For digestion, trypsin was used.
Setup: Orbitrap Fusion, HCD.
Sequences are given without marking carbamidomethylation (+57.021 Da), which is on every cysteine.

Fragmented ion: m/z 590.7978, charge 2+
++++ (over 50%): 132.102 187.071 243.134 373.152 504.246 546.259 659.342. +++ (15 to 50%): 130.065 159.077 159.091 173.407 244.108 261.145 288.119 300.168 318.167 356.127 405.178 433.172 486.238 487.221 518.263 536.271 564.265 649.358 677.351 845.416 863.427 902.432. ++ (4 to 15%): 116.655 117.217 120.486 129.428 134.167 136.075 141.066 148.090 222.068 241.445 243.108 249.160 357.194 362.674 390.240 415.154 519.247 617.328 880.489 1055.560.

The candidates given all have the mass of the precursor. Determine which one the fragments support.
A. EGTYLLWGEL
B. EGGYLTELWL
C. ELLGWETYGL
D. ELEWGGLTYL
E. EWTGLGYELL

A - EGTYLLWGEL. Number of matched b and y ions: 10 for A, 3 for B, 2 for C, 2 for D and 1 for E.

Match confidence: 99%
Assigned peaks: 132.10 is y1 | 136.08 is imm(Y) | 159.08 is a2 | 159.09 is imm(W) | 187.07 is b2 | 243.13 is y2-18 | 244.11 is int WG | 261.15 is y2 | 288.12 is b3 | 300.17 is int LW | 318.17 is y3 | 357.19 is int LWG | 373.15 is int WGE | 390.24 is int YLL | 433.17 is b4-18 | 486.24 is y4-18 | 504.25 is y4 | 536.27 is a5 | 546.26 is b5-18 | 564.27 is b5 | 617.33 is y5 | 649.36 is a6 | 659.34 is b6-18 | 677.35 is b6 | 845.42 is b7-18 | 863.43 is b7 | 902.43 is b8-18